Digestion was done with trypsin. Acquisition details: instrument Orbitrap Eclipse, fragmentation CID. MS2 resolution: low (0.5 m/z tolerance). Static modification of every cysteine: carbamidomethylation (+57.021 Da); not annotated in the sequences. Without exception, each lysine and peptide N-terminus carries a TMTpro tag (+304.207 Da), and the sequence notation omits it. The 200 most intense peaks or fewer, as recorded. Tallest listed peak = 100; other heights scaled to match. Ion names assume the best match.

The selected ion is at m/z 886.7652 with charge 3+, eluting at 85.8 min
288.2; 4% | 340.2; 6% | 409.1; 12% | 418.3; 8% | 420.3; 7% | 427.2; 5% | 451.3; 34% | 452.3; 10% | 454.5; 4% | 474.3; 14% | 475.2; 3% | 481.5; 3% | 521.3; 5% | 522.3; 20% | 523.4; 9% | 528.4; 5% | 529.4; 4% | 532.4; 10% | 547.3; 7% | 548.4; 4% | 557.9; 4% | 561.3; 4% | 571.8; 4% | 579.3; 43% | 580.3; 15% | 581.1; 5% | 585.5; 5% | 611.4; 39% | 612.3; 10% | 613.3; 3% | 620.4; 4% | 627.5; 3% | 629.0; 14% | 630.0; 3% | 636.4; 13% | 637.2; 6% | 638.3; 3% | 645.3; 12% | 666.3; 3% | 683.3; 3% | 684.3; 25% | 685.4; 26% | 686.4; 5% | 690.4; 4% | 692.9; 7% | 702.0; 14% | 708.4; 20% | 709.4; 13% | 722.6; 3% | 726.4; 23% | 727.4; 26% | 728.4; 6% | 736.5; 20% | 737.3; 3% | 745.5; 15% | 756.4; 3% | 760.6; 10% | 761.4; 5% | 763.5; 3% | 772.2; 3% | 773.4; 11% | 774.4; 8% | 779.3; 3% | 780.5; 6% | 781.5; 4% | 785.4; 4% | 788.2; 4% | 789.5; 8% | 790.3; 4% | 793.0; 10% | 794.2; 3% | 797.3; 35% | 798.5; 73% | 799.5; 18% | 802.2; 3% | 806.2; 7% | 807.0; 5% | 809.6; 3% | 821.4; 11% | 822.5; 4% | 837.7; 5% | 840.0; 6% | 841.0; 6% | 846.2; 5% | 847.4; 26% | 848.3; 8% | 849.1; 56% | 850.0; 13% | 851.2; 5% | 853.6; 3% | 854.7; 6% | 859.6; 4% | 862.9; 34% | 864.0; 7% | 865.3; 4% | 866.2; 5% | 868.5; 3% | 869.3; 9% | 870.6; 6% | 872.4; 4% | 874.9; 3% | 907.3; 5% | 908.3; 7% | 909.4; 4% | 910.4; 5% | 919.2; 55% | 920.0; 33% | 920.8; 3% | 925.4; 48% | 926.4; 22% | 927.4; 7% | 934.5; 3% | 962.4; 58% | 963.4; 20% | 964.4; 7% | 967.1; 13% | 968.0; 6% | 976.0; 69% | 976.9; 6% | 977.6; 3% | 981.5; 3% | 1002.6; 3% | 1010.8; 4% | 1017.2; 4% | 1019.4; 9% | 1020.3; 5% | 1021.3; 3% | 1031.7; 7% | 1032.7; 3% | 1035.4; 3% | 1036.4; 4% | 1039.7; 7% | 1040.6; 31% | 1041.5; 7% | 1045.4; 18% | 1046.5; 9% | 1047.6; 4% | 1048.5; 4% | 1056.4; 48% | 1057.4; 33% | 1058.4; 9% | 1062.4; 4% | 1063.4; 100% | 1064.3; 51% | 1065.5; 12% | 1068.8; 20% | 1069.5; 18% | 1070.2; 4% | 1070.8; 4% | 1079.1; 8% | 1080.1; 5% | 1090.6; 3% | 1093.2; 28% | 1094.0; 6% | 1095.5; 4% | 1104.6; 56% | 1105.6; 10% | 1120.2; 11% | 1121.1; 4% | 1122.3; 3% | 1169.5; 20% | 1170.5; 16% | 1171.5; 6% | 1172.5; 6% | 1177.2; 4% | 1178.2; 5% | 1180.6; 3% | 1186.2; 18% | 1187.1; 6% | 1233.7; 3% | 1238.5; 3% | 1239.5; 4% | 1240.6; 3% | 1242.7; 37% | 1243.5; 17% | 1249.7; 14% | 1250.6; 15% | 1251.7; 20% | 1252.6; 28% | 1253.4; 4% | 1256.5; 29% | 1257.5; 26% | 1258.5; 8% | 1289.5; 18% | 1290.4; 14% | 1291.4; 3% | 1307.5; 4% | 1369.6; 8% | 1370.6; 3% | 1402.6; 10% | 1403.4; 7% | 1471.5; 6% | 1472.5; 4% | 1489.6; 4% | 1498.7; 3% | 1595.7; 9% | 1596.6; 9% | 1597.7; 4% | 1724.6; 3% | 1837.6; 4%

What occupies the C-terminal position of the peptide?
R (arginine).

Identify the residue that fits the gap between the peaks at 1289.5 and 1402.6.
The spacing of 113.1 matches leucine or isoleucine (L/I), whose residue mass is 113.1.

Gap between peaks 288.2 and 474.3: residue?
Observed 186.1, residue mass 186.1, matched to tryptophan (W).

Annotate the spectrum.
288.2 = y2, 474.3 = y3, 611.4 = y4, 726.4 = y5, 797.3 = y6, 925.4 = y7, 1056.4 = y8, 1169.5 = y9, 1256.5 = y10, 629.0 = y10^2, 1369.6 = y11, 685.4 = y11^2, 1498.7 = y12, 1595.7 = y13, 798.5 = y13^2, 849.1 = y14^2, 1069.5 = y17^2, 1120.2 = y18^2, 420.3 = b1, 521.3 = b2, 684.3 = b3, 847.4 = b4, 962.4 = b5, 1063.4 = b6, 1289.5 = b8, 1402.6 = b9, 702.0 = b9^2, 1489.6 = b10, 745.5 = b10^2, 967.1 = b14^2, 1093.2 = b16^2, 1186.2 = b17^2, 1242.7 = b18^2, 708.4 = y5-H2O, 779.3 = y6-H2O, 666.3 = b3-H2O, 1045.4 = b6-H2O, 736.5 = b10-H2O^2, 793.0 = b11-H2O^2, 475.2 = y3 M+1, 612.3 = y4 M+1, 848.3 = b4 M+1, 926.4 = y7 M+1, 963.4 = b5 M+1, 1046.5 = b6-H2O M+1, 1057.4 = y8 M+1, 1064.3 = b6 M+1, 1170.5 = y9 M+1, 1257.5 = y10 M+1, 1290.4 = b8 M+1, 1370.6 = y11 M+1, 1403.4 = b9 M+1, 1596.6 = y13 M+1

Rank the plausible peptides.
1. DTYYDTPELSLMQADHWLR (prob. 99%)

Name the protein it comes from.
Thiamine-triphosphatase (THTPA, Q9BU02), residues 37 to 55.

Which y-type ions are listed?
y2, y3, y4, y5, y6, y7, y8, y9, y10, y11, y12, y13, y14, y17 and y18.

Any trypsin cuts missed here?
None present.